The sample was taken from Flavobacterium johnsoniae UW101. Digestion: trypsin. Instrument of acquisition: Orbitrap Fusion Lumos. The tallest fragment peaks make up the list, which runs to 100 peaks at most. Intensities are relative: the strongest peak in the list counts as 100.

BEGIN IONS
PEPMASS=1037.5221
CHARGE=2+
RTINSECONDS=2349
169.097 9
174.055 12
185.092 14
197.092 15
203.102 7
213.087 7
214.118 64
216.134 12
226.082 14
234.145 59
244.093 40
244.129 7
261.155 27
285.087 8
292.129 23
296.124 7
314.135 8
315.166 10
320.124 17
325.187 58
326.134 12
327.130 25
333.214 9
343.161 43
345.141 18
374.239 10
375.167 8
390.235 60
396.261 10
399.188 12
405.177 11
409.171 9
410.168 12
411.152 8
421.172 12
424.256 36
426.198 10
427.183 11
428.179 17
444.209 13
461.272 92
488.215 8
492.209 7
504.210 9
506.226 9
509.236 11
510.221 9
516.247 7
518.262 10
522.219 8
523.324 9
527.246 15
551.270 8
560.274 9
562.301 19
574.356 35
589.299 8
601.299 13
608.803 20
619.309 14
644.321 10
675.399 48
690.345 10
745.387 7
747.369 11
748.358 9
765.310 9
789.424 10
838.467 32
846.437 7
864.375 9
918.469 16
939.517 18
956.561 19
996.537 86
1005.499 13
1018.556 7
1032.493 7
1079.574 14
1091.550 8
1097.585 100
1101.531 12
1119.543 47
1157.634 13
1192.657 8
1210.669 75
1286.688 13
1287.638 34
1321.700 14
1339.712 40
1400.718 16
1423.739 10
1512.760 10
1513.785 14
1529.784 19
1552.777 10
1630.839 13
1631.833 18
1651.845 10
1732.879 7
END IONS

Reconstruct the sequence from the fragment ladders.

The precursor's neutral mass is 2073.030 Da, given m/z 1037.5221 and charge 2+.

The y ladder begins at 19.018 (water plus a proton) and is read from the C-terminus:
y2 234.145: +215.127 = a mass that would fit K + S
y3 333.214: +99.069 = V
y4 390.235: +57.021 = G
y5 461.272: +71.037 = A
y6 574.356: +113.084 = L/I
y7 675.399: +101.043 = T
y8 838.467: +163.068 = Y
y9 939.517: +101.050 = T
y10 996.537: +57.020 = G
y11 1097.585: +101.048 = T
y12 1210.669: +113.084 = L/I
y13 1339.712: +129.043 = E
y14 1529.784: +190.072 = W(+3.99)
y15 1630.839: +101.055 = T
MH+ minus the last y ion: 443.20 = a gap, not read here

For the b series, read from the N-terminus and start from a proton (1.007):
b2 214.118: +213.111 = a mass that would fit G + R, or N + V
b3 343.161: +129.043 = E
b4 444.209: +101.048 = T
b 864.375: +420.166 = a gap, not read here

What the steps support is <gap 213.111>ETTW[Trp->Kynurenin]ELTGTYTLAGV<gap 215.127>; they leave the rest open. L = Leu or Ile.

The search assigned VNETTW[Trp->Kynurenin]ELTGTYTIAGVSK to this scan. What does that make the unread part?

213.111: VN, 213.111 by calculation
215.127: SK, 215.127 by calculation
Its calculated mass is 2073.027 Da, and the precursor gives 2073.030.

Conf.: 90%
Ions assigned: internal TT-H2O 185.092 | b2-NH3 197.092 | internal TT 203.102 | b2 214.118 | y2-H2O 216.134 | internal NE-H2O 226.082 | y2 234.145 | internal NE 244.093 | internal GVS 244.129 | internal TW[Trp->Kynurenin] 292.129 | a3 315.166 | internal W[Trp->Kynurenin]E 320.124 | b3-NH3 326.134 | internal NET-H2O 327.130 | y3 333.214 | b3 343.161 | internal NET 345.141 | y4 390.235 | internal TW[Trp->Kynurenin]E 421.172 | b4-H2O 426.198 | b4-NH3 427.183 | b4 444.209 | y5 461.272 | internal ETTW[Trp->Kynurenin] 522.219 | b5-H2O 527.246 | y6 574.356 | y7 675.399 | y8 838.467 | b7 864.375 | y9 939.517 | y10 996.537 | y11-H2O 1079.574 | y11 1097.585 | y12-H2O 1192.657 | y12 1210.669 | y13-H2O 1321.700 | y13 1339.712 | y14-NH3 1512.760 | y14 1529.784 | y15 1630.839 | y15+i 1631.833